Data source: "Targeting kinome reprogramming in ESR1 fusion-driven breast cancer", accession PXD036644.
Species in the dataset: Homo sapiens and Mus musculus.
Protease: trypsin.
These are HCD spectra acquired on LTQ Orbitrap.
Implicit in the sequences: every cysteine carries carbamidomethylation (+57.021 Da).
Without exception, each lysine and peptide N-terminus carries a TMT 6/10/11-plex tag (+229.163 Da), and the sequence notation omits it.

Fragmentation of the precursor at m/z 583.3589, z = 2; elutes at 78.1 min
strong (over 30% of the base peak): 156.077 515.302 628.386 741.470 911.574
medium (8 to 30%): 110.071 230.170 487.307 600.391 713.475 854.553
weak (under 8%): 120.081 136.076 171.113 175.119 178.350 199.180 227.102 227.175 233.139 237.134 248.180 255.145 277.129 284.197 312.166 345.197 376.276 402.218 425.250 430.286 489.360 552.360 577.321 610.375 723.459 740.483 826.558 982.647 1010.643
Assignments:
156.077 y1
628.386 b4
741.470 b5
515.302 b3
911.574 b7
110.071 imm H
854.553 b6
487.307 a3
713.475 a5
600.391 a4
230.170 whole tag
312.166 y3
255.145 y2
402.218 b2
345.197 b1
425.250 y4
982.647 a8
1010.643 b8
826.558 a6
237.134 y2-H2O
284.197 internal GLL
610.375 b4-H2O
199.180 internal LL-CO
723.459 b5-H2O
227.175 internal LL
171.113 internal GL
Best candidate: DGLLIIGVH (prob. 0.99)
Molecular formula: C51[13C]4H93N12[15N]O14
Theoretical neutral mass: 1164.7069 Da
Precursor mass error: -3.2 ppm
Intensity explained: 94%
Backbone bonds with an ion: 8 of 8
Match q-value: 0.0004
Protein match: NHL repeat-containing protein 2 (NHLRC2, Q8NBF2)
Cleavage: one end was not made by the enzyme